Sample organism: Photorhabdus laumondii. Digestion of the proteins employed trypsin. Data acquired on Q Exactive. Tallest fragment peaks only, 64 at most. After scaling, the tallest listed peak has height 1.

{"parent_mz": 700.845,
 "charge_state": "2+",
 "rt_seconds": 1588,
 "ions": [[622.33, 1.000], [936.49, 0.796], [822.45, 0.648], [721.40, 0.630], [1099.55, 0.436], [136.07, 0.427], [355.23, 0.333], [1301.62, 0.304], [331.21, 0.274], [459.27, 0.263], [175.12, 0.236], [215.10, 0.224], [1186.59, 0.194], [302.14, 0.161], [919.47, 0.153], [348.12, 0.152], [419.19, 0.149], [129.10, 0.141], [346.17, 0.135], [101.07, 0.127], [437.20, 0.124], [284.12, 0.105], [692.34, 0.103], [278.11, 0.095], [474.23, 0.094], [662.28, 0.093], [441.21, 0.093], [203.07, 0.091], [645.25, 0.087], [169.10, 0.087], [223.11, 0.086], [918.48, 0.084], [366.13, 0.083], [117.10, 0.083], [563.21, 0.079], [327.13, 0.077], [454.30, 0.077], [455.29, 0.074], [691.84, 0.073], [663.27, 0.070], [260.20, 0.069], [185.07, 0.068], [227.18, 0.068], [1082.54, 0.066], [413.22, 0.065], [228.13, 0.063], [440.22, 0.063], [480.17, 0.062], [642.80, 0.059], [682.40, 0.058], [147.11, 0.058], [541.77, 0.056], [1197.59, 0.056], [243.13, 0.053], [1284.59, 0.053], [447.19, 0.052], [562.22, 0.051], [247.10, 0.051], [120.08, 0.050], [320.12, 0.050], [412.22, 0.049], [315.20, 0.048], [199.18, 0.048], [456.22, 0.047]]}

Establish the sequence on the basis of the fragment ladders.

Taking the precursor at m/z 700.845 with its charge of 2+, we get a neutral mass of 1399.675 Da.

y series, C-terminal end first, starting from the mass of water plus a proton (19.018):
y1 175.12: +156.10 = R
y? 331.21: +156.09 = a gap consistent with R, or G + V
y? 459.27: +128.06 = Q
y? 622.33: +163.06 = Y
y? 721.40: +99.07 = V
y? 822.45: +101.05 = T
y? 936.49: +114.04 = N
y? 1099.55: +163.06 = Y
y? 1186.59: +87.04 = S
y? 1301.62: +115.03 = maybe D
Remaining mass between the last y ion and MH+: 99.06 = V

b series, N-terminal end first, starting from the mass of a proton (1.007):
b2 215.10: +214.09 = a gap consistent with D + V
b3 302.14: +87.04 = S

That gives V{115.03}SYNTVYQ{156.09}R; these steps do not settle the rest.

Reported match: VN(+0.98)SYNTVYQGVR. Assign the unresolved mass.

115.03: N(+0.98), 115.027 by calculation
156.09: GV, 156.090 by calculation
Calculated mass 1399.673 Da; observed 1399.675 Da.

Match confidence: 0.99
Peak labels:
101.07: immonium Q
136.07: immonium Y
175.12: y1
203.07: N(+0.98)S internal
215.10: b2
278.11: YN internal
284.12: b3-H2O
302.14: b3
331.21: y3
348.12: N(+0.98)SY-H2O internal
366.13: N(+0.98)SY internal
447.19: b4-H2O
459.27: y4
480.17: N(+0.98)SYN internal
541.77: y9-NH3++
562.22: b5-NH3
622.33: y5
642.80: y11-NH3++
662.28: b6-H2O
663.27: b6-H2O M+1
691.84: parent-H2O++
692.34: parent-NH3++
721.40: y6
822.45: y7
918.48: y8-H2O
919.47: y8-NH3
936.49: y8
1099.55: y9
1186.59: y10
1284.59: y11-NH3
1301.62: y11